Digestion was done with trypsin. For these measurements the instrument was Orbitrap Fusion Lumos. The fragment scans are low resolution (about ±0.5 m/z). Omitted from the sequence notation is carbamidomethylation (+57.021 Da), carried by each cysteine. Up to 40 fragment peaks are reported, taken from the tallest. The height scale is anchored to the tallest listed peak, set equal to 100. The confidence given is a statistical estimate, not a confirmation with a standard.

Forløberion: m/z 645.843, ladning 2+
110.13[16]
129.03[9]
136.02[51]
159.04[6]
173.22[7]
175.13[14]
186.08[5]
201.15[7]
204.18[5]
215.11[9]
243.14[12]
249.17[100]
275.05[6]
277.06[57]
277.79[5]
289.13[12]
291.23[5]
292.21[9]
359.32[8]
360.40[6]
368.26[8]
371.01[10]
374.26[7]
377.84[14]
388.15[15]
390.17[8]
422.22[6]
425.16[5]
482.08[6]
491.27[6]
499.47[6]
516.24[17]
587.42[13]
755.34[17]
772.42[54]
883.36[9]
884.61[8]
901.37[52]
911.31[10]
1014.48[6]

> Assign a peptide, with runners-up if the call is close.
YLLEQGAQVNR
Match confidence: 0.99

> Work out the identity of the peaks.
175.13	y1
249.17	a2
277.06	b2
289.13	y2
388.15	y3
390.17	b3
491.27	a4
516.24	y4
587.42	y5
755.34	y7-NH3
772.42	y7
883.36	y8-H2O
901.37	y8
1014.48	y9

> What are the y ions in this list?
y1, y2, y3, y4, y5, y7, y8 and y9.